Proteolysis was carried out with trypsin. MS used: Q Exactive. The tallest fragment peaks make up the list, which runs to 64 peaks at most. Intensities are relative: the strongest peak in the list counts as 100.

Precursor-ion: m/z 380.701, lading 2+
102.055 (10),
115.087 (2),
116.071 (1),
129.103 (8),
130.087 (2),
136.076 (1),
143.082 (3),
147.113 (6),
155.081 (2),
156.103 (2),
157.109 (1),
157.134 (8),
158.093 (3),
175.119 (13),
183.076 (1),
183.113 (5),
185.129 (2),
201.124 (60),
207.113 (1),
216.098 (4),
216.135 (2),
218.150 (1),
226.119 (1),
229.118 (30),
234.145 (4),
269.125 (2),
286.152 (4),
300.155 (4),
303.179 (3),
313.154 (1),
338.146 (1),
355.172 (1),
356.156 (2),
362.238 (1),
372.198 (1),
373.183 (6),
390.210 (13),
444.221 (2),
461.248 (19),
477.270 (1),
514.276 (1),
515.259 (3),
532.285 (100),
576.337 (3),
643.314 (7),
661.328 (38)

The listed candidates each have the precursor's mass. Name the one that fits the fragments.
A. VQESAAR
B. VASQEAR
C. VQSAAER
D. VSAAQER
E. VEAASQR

Best fit: E
Looking at matched b and y ions, we get 2 for A, 2 for B, 2 for C, 2 for D and 8 for E.

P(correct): 99%
Peak assignments:
mz,ion
175.119,y1
303.179,y2
390.210,y3
461.248,y4
532.285,y5
661.328,y6
229.118,b2
300.155,b3
157.109,y1-H2O
158.093,y1-NH3
286.152,y2-NH3
372.198,y3-H2O
373.183,y3-NH3
444.221,y4-NH3
514.276,y5-H2O
515.259,y5-NH3
643.314,y6-H2O
201.124,a2
115.087,internal AA-CO
143.082,internal AA
216.098,internal SQ
102.055,immonium E